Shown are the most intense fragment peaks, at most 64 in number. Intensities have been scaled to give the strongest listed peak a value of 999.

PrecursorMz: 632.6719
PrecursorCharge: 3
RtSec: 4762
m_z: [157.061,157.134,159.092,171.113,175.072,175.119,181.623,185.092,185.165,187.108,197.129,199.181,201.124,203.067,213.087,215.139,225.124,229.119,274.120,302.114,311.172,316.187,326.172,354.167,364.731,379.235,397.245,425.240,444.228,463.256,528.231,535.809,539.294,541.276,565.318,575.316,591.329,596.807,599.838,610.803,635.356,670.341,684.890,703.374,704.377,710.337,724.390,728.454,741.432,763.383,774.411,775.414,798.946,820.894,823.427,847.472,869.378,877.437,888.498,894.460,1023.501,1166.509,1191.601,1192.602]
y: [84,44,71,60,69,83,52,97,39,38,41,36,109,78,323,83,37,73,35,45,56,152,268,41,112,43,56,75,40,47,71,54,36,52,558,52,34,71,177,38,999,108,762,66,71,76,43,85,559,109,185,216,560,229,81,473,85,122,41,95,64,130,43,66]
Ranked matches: {"SDPDLVAQNIDAVLNRR": 0.99}
Precursor mass error: +4.1 ppm; Backbone bonds with an ion: 9 of 16; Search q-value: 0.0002; Precursor neutral mass: 1894.994 Da; Residues the ladder does not order: S1-D2, N9-D11, A12-R16
Explained peaks: internal VA = 171.113; a2 = 175.072; y1 = 175.119; internal DP-CO = 185.092; internal DL-CO = 201.124; b2 = 203.067; internal DP = 213.087; internal DL = 229.119; internal PDL = 326.172; y6²⁺ = 364.731; internal PDLV = 425.240; b5 = 528.231; y9²⁺ = 535.809; y15³⁺ = 565.318; y10-NH3²⁺ = 591.329; y10²⁺ = 599.838; y11²⁺ = 635.356; y12²⁺ = 684.890; y6 = 728.454; y13²⁺ = 741.432; y14²⁺ = 798.946; y15²⁺ = 847.472

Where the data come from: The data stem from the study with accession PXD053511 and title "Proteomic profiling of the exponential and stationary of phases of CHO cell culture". The origin of the sample is Cricetulus griseus. Experimental condition: strain: CHO-K1GS (non-antibody producing); material: cell pellet; medium: CD FortiCHO with 4 mM L-glutamine; treatment: cycloheximide before harvest; dose: 100 µg/ml for 5 min; time: 96 h (exponential phase). The protease used was trypsin. For these measurements the instrument was Orbitrap Eclipse and fragmentation was done by HCD.